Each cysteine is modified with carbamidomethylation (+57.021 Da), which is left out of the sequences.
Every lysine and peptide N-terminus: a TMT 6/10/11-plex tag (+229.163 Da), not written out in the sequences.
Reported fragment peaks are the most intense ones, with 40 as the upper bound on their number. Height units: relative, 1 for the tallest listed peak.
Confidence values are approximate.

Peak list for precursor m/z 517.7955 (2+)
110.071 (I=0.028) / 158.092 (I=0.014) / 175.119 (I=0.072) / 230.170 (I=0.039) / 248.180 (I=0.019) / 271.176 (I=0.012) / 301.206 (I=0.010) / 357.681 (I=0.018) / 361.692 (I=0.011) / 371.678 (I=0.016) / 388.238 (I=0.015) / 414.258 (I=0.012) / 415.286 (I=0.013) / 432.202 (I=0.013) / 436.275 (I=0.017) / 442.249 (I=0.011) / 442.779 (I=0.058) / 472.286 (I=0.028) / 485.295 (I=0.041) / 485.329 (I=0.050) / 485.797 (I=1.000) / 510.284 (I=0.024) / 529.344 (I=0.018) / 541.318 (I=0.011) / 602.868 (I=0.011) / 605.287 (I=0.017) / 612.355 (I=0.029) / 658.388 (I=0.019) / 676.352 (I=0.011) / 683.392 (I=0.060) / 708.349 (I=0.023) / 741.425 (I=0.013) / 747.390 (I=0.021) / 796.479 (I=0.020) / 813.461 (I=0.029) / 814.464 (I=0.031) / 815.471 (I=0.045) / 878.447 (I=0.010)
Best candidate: M[Oxidation]EVAALR, probability 90%
Calculated monoisotopic mass: 1033.5793 Da
Precursor mass error: -2.8 ppm
Explained intensity: 71%
Cleavages seen: 5 of 6
Protein match: Ribosomal protein L18-like protein (CTHT_0045230, G0S9B5)
Location: 126-132
Taxon: Chaetomium thermophilum
Peak identities:
y(1)-NH3: 158.092
y(1): 175.119
whole tag: 230.170
y(2)-NH3: 271.176
b(2)-CH4SO: 442.249
p-CH4SO++: 485.797
y(5): 529.344
b(3)-CH4SO: 541.318
b(4)-CH4SO: 612.355
y(6): 658.388
b(4): 676.352
b(5)-CH4SO: 683.392
b(5): 747.390
b(6)-CH4SO: 796.479

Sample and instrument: The sample under study is from Thermochaetoides thermophila. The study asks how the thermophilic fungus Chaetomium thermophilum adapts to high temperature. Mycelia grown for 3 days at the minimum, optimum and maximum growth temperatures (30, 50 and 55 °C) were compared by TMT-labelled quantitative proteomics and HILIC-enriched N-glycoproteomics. Experimental condition: strain: CGMCC 3.17990; material: mycelium; medium: CCM medium; time: 3 days growth; temperature: 30, 50 and 55 °C mixed in one TMT set; fraction: 17. Proteins were proteolysed with trypsin. Instrument: Q Exactive Plus; fragmentation: HCD.